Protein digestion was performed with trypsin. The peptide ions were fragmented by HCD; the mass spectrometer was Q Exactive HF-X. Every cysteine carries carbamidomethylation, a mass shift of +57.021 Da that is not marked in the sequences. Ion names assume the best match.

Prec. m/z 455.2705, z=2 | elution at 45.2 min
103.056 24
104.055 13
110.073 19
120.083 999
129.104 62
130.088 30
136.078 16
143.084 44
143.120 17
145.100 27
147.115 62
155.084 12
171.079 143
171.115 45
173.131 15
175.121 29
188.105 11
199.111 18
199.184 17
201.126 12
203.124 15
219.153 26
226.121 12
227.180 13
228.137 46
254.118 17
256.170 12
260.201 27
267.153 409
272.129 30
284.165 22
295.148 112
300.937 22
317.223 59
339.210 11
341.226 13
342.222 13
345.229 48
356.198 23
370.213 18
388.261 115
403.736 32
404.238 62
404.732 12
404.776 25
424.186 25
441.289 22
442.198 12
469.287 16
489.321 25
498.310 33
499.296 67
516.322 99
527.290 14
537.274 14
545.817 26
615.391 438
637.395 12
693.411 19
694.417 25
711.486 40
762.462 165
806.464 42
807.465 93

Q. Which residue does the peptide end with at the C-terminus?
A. K = lysine.

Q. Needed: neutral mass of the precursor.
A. That works out to 908.526 Da: (m/z − 1.00728) × 2.

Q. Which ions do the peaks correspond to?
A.
m/z 147.12: y1
m/z 260.20: y2
m/z 317.22: y3
m/z 388.26: y4
m/z 516.32: y5
m/z 615.39: y6
m/z 762.46: y7
m/z 295.15: b2
m/z 129.10: y1-H2O
m/z 130.09: y1-NH3
m/z 499.30: y5-NH3
m/z 267.15: a2
m/z 143.12: internal-GL-CO
m/z 171.12: internal-GL
m/z 228.14: internal-VQ
m/z 356.20: internal-VQAG
m/z 370.21: internal-QAGL
m/z 120.08: immonium F

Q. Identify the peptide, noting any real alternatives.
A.
#1 FFVQAGLK - almost certain, 99%